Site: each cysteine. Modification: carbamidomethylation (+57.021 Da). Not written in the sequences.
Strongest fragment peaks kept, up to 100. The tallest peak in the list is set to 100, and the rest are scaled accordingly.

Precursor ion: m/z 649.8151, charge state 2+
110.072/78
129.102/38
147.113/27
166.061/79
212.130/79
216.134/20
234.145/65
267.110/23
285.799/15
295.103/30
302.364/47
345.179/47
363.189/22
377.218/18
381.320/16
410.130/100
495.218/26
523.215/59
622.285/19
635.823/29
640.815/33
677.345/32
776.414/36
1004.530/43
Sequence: [+27.9949]-HEDLVNSIESK, high
Elemental formula: C54H87N15O22
Error: +0.5 ppm
Bonds covered: 8 of 10
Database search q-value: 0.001
Protein: Cytochrome b-c1 complex subunit 1, mitochondrial (COR1, P07256)
Position in protein: 216-226
Measured neutral mass: 1297.616 Da
Residues the ladder does not order: N6-I8
Peak labels: 110.072: imm(H), 129.102: y1-H2O, 147.113: y1, 166.061: b1, 216.134: y2-H2O, 234.145: y2, 267.110: a2, 295.103: b2, 345.179: y3-H2O, 363.189: y3, 410.130: b3, 495.218: a4, 523.215: b4, 622.285: b5, 640.815: precursor-H2O++, 677.345: y6, 776.414: y7, 1004.530: y9

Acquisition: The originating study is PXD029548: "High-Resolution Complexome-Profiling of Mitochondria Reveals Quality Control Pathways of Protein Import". Species sampled: Saccharomyces cerevisiae. Complexome profiling of yeast mitochondria: digitonin-solubilised mitochondrial protein assemblies were separated by blue native gel electrophoresis, the gel lane was cryo-sliced into 0.3 mm slices and each slice was analysed by quantitative LC-MS to build abundance-mass profiles for the mitochondrial proteome. The profiles were used to find assemblies and quality-control factors at the protein import gate. Sample details: material: isolated mitochondria; extract: digitonin-solubilised protein complexes, blue native gel slice; fraction: gel slice 113. The protease here was trypsin. Which instrument? Orbitrap Exploris 480.